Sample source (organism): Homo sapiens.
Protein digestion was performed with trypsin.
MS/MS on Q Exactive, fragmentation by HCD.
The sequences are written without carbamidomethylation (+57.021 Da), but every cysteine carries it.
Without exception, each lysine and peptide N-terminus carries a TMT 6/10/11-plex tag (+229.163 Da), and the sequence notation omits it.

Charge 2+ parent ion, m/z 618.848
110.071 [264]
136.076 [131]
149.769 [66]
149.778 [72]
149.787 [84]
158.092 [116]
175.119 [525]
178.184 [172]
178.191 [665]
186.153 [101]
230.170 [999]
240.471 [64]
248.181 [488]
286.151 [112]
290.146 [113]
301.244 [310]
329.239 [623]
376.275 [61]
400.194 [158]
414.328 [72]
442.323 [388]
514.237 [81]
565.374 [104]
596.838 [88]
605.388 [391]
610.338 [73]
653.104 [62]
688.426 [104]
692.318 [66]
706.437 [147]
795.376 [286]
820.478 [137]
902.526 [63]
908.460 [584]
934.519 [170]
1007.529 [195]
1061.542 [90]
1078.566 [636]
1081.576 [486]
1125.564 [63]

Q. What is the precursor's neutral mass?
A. Result 1235.681 Da; calc: (m/z − 1.00728) × 2.

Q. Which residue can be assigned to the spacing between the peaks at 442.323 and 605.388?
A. Here the gap is 163.065, a match for tyrosine (Y) with its residue mass of 163.063.

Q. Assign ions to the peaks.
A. 175.119 (y1 +R), 795.376 (y6), 908.460 (y7 +I), 329.239 (b1 +V), 442.323 (b2 +I), 605.388 (b3 +Y), 706.437 (b4 +T), 820.478 (b5 +N), 934.519 (b6 +N), 158.092 (y1-NH3), 286.151 (y2-NH3), 400.194 (y3-NH3), 514.237 (y4-NH3), 688.426 (b4-H2O), 301.244 (a1), 414.328 (a2), 610.338 (precursor-NH3(2+)), 136.076 (immonium Y), 230.170 (tag ion)

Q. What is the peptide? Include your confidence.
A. VIYTNNQR (0.99)

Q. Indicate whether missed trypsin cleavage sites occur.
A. No missed cleavages.

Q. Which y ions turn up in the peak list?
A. y1, y6 and y7.

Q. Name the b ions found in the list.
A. b1, b2, b3, b4, b5 and b6.